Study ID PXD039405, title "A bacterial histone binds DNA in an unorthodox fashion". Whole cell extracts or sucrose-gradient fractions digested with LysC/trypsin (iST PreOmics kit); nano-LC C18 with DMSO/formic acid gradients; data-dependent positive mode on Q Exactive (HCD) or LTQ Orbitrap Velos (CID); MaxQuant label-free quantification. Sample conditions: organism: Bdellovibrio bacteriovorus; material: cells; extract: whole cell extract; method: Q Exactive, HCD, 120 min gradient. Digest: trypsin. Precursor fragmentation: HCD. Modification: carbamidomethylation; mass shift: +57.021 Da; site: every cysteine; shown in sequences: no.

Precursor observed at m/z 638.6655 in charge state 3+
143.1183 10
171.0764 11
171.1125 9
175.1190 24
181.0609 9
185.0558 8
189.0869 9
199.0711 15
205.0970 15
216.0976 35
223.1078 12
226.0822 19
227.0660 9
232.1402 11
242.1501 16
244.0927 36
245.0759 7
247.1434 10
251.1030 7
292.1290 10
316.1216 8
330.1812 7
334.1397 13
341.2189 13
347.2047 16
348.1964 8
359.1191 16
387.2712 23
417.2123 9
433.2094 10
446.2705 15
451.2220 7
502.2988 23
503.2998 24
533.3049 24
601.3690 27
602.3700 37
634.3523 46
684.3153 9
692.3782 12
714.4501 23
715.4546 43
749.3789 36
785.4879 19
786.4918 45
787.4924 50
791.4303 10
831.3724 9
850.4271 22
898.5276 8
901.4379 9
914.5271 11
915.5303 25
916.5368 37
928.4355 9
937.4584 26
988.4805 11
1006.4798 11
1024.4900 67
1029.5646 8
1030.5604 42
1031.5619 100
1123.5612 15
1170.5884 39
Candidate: YSTVLQVVSSTDTSVTAR
Probability correct: 99%
Chemical formula: C81H136N22O31; Intensity explained: 29%; Backbone bonds with an ion: 12 of 17; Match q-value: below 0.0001; Source protein: Protein translocase subunit SecD (secD, Q6MKZ2); Order not shown by the fragments: Y1-S2, T3-V4, L5-V7, T16-A17
Peak identities: {"y(1)": 175.12, "y(3)": 347.20, "y(4)": 446.27, "y(5)": 533.30, "y(6)": 634.35, "y(7)": 749.38, "y(8)": 850.43, "y(9)": 937.46, "y(10)": 1024.49, "y(11)": 1123.56, "b(2)": 251.10, "b(4)": 451.22, "b(7)": 791.43, "y(3)-NH3": 330.18, "y(10)-H2O": 1006.48, "b(3)-H2O": 334.14, "b(4)-H2O": 433.21, "a(2)": 223.11, "internal-VLQ": 341.22}